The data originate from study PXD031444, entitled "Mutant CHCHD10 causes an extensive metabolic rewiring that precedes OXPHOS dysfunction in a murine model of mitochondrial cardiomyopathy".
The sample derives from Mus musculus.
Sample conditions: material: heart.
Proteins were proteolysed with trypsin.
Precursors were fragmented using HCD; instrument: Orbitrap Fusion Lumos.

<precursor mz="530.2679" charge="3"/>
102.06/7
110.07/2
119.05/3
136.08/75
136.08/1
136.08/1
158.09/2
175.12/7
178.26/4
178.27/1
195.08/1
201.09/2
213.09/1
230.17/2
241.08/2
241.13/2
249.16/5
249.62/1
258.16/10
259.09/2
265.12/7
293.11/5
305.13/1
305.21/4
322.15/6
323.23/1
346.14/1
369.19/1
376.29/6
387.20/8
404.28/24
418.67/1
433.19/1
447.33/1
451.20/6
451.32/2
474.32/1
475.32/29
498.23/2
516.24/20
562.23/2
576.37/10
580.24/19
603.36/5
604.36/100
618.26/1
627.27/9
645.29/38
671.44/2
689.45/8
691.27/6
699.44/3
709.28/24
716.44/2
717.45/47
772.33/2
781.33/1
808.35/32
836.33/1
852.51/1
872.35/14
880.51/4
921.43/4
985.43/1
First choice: [TMTpro]-VAELYEEEM[Oxidation]R (99%)
Elemental formula: C62[13C]7H110N14[15N]2O24S; Precursor error: +2.7 ppm; Bonds covered: 9 of 9; Order not fixed by the main ion series: none
Interpreted peaks: 175.12: y1 | 322.15: y2 | 451.20: y3 | 580.24: y4 | 709.28: y5 | 872.35: y6 | 985.43: y7 | 404.28: b1 | 475.32: b2 | 604.36: b3 | 717.45: b4 | 880.51: b5 | 158.09: y1-17 | 258.16: y2-64 | 305.13: y2-17 | 387.20: y3-64 | 433.19: y3-18 | 516.24: y4-64 | 562.23: y4-18 | 645.29: y5-64 | 691.27: y5-18 | 346.14: y5-18^2+ | 808.35: y6-64 | 921.43: y7-64 | 699.44: b4-18 | 376.29: a1 | 447.33: a2 | 576.37: a3 | 689.45: a4 | 852.51: a5 | 201.09: int AE | 241.08: int EE-18 | 259.09: int EE | 265.12: int YE-28 | 293.11: int YE | 102.06: imm E | 136.08: imm Y | 305.21: whole tag